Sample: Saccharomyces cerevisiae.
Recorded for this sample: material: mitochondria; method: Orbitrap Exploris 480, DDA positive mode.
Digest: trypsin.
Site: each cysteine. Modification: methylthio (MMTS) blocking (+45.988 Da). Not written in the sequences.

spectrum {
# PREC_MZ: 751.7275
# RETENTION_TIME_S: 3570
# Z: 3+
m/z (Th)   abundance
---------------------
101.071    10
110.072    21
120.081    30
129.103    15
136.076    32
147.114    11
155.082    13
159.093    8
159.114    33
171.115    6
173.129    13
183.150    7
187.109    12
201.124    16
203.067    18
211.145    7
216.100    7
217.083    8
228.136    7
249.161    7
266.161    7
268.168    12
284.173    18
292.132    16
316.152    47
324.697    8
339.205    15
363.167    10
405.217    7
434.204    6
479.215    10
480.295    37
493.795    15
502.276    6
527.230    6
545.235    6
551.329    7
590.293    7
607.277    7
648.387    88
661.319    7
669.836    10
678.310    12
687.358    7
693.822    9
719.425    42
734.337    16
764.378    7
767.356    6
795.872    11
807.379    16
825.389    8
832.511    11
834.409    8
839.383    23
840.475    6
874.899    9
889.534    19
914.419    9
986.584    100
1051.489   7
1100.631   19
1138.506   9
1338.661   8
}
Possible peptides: {"SDLYQAFGGTLNPGLAPAPVHK": "99%"}
Modifications: none; Formula: C103H157N27O30; Monoisotopic mass: 2252.1590 Da; Precursor mass error: +0.8 ppm; Bonds covered: 16 of 21; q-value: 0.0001; Taxon: Saccharomyces cerevisiae; Stretches of unproven order: S1-D2, G8-L11, P19-V20
Labelled peaks: 101.071 (Imm-Q) | 110.072 (Imm-H) | 120.081 (Imm-F) | 129.103 (y_1-H2O) | 136.076 (Imm-Y) | 147.114 (y_1) | 155.082 (int PG) | 171.115 (int GL) | 203.067 (b_2) | 216.100 (int GGT) | 228.136 (int LN) | 266.161 (y_2-H2O) | 268.168 (int PGL) | 284.173 (y_2) | 292.132 (int YQ) | 316.152 (b_3) | 324.697 (y_6++) | 339.205 (int PGLA) | 363.167 (int YQA) | 405.217 (int LYQ) | 479.215 (b_4) | 480.295 (y_4) | 493.795 (y_10++) | 502.276 (int PAPVH) | 551.329 (y_5) | 607.277 (b_5) | 648.387 (y_6) | 678.310 (b_6) | 719.425 (y_7) | 807.379 (b_7-H2O) | 825.389 (b_7) | 832.511 (y_8) | 889.534 (y_9) | 986.584 (y_10) | 1100.631 (y_11)